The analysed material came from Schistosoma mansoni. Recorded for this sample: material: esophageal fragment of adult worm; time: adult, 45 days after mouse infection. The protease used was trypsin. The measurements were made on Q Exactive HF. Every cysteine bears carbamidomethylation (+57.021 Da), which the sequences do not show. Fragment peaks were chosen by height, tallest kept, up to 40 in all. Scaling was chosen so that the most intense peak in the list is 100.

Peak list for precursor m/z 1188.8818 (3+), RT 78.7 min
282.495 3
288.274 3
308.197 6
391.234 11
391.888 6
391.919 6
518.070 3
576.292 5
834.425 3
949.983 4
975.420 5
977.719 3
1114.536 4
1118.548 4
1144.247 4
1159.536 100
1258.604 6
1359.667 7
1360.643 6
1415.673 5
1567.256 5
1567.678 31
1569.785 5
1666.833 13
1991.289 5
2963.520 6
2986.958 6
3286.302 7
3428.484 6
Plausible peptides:
1) NLTDSTEDVEVTYCVGDPPLTVPEELDQCLR (60%)
Observed mass: 3563.624 Da
Annotation: 1159.536 y9, 1666.833 y14, 1359.667 y11, 308.197 internal PPL, 1258.604 y10, 576.292 y4, 1569.785 y13, 975.420 b9